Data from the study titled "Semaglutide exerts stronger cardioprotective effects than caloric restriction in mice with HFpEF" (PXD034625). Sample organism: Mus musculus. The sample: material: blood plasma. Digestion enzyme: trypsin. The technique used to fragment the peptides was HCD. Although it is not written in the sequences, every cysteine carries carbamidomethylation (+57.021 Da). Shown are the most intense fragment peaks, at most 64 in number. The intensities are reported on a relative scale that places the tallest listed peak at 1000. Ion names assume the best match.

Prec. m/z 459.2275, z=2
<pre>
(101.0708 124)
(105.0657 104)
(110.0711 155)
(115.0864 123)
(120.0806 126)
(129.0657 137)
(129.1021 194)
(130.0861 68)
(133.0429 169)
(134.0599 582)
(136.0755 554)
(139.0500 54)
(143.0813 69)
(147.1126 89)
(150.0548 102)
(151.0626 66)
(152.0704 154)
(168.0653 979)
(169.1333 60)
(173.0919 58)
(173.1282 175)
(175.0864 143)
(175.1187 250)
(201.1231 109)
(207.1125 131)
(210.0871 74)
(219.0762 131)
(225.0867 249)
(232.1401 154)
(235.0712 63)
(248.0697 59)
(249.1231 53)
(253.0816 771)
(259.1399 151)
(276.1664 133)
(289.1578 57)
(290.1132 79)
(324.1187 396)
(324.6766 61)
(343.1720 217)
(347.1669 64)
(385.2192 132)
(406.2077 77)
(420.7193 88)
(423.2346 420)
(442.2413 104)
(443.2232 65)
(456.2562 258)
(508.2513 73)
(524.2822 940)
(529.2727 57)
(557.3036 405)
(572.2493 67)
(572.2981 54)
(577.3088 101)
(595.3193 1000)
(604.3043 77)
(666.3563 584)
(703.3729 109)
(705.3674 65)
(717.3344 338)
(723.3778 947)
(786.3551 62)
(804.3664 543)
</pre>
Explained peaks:
ion	m/z
y1 +R	175.1187
y3 +AN[Ammonia-loss]	343.1720
y4 +I	456.2562
y5 +T	557.3036
y6 +C	717.3344
y7 +S	804.3664
b2 +IS	201.1231
y7-H2O	786.3551
a2	173.1282
immonium C(cam)	133.0429
Potential peptides:
* ISCTIAN[Ammonia-loss]R (medium, 70%)
Neutral mass: 916.440 Da